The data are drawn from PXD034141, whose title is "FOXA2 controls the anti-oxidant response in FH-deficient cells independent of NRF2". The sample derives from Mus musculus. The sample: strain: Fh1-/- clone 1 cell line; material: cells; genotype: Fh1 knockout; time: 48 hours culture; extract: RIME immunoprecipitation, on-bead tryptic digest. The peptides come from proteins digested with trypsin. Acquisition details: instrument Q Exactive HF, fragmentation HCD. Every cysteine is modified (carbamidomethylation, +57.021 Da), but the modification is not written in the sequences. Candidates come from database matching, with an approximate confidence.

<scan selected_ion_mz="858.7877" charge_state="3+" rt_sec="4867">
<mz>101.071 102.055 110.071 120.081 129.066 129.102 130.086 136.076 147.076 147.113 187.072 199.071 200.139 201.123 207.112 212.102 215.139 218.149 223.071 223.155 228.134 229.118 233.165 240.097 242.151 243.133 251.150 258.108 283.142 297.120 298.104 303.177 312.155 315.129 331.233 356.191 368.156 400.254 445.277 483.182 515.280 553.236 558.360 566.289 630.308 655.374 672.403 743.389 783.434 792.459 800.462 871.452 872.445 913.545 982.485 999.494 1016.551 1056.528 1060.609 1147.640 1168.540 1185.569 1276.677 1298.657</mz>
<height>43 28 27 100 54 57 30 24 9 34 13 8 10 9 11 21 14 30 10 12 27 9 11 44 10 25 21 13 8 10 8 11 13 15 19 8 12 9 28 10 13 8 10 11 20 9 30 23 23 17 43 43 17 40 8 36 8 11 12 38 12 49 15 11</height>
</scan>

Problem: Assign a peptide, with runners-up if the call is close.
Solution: {"KGTIDDLQQGELESFIQNLNLAK": 0.99}

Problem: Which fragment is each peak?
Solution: 101.071 imm. Q, 102.055 imm. E, 120.081 imm. F, 129.102 y1-H2O, 130.086 y1-NH3, 147.113 y1, 187.072 GE internal, 200.139 y2-H2O, 201.123 y2-NH3, 215.139 TI internal, 218.149 y2, 228.134 NL internal, 229.118 ID internal, 242.151 LQ internal, 243.133 EL internal, 297.120 QGE-H2O internal, 315.129 QGE internal, 331.233 y3, 356.191 IQN internal, 400.254 b4, 445.277 y4, 515.280 b5, 558.360 y5, 630.308 b6, 655.374 y6-NH3, 672.403 y6, 743.389 b7, 783.434 y7-NH3, 800.462 y7, 871.452 b8, 913.545 y8, 982.485 b9-NH3, 1056.528 b10, 1060.609 y9, 1147.640 y10, 1168.540 b11-NH3, 1185.569 b11, 1276.677 y11, 1298.657 b12

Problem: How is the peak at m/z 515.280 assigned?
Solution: m/z 515.280 represents b5, namely the first 5 residues (KGTID), charge 1+.